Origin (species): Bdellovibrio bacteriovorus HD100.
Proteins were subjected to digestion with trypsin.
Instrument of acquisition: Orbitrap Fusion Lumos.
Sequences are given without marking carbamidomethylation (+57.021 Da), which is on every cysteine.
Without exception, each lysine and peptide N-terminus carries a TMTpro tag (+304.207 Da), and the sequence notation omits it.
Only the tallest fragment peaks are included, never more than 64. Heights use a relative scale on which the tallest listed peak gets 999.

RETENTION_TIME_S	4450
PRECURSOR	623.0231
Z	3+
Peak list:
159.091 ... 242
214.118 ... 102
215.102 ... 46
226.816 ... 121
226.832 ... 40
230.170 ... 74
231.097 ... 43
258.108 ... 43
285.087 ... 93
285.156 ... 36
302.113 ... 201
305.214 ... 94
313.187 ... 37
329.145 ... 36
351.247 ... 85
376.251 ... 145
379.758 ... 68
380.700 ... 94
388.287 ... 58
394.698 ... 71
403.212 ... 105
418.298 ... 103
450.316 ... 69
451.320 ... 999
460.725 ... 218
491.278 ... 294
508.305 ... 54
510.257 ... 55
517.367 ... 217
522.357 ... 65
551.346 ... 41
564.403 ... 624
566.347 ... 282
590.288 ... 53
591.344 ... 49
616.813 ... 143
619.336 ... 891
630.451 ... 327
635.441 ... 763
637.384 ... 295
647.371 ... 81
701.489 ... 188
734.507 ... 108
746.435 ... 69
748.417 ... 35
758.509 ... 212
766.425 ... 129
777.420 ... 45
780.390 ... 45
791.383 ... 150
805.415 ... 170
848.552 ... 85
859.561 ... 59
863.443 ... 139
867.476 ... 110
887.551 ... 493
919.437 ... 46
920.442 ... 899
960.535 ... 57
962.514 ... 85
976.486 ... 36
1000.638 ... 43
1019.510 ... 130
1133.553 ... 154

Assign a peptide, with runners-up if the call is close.
ADQWDVNVALK - high

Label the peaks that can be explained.
Imm-W = 159.091 | internal VN = 214.118 | internal DV = 215.102 | internal NVA = 285.156 | internal WD = 302.113 | cleaved tag = 305.214 | internal VNV = 313.187 | internal DVN = 329.145 | b_1 = 376.251 | y_1 = 451.320 | b_2 = 491.278 | y_2 = 564.403 | a_3 = 591.344 | b_3 = 619.336 | y_3 = 635.441 | y_4 = 734.507 | a_4 = 777.420 | b_4 = 805.415 | y_5 = 848.552 | b_5 = 920.442 | b_6 = 1019.510 | b_7 = 1133.553
Likely also present: IVIAGEITEADK (3+), giving b_2 = 517.367 | y_2 = 566.347 | b_3 = 630.451 | y_3 = 637.384 | b_4 = 701.489 | b_5 = 758.509 | y_4 = 766.425 | y_5 = 867.476 | b_6 = 887.551 | b_7 = 1000.638